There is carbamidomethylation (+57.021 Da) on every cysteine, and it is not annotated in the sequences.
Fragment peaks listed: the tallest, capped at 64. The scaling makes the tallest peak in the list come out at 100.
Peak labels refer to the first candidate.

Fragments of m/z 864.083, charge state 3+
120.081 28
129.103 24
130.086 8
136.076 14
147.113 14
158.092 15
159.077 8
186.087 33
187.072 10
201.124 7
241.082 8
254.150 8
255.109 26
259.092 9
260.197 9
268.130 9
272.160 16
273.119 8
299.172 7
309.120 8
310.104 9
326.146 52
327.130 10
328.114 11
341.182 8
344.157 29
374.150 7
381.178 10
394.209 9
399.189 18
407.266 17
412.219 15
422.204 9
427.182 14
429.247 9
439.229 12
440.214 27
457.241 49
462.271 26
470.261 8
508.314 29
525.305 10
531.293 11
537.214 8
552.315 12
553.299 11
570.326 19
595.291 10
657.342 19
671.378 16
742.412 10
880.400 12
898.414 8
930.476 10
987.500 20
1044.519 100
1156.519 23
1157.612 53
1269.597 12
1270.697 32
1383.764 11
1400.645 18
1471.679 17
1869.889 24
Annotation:
y(1) +K: 147.113
y(9): 1156.519
y(10) +I: 1269.597
y(11) +M: 1400.645
y(12) +A: 1471.679
y(16): 1869.889
b(2) +EE: 259.092
y(1)-H2O: 129.103
y(1)-NH3: 130.086
b(2)-H2O: 241.082
b(3)-H2O: 328.114
b(4)-H2O: 427.182
imm. F: 120.081
imm. Y: 136.076
Likeliest peptide: EESVLYPTSLAMISEKEFEEMK 0.90
PTMs: none
Formula: C114H180N24O40S2
Monoisotopic mass: 2589.2230 Da
Matched intensity: 20%
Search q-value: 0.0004
From protein: DUF1858 domain-containing protein (FUT82_08660, A0A0B7GPE6)
Residues: 207-228
Neutral mass: 2589.227 Da
Another precursor seems to contribute: NASALIIGGGMAYTFLK, 2+, precursor 863.97. Ions: b(2) 186.087, y(2) 260.197, b(3) 273.119, b(4) 344.157, y(3) 407.266, b(5) 457.241, y(4) 508.314, b(6) 570.326, y(5) 671.378, y(6) 742.412, y(8) 930.476, y(9) 987.500, y(10) 1044.519, y(13) 1383.764

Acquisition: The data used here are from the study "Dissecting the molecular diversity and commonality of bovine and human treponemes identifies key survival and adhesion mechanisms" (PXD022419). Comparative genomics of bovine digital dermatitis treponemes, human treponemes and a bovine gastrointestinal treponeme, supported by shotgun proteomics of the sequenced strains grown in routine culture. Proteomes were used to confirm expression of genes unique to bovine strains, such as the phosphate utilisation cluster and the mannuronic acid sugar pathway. Sample details: organism: Treponema phagedenis; material: cell pellet. Digested with trypsin. Spectra were acquired on Q Exactive.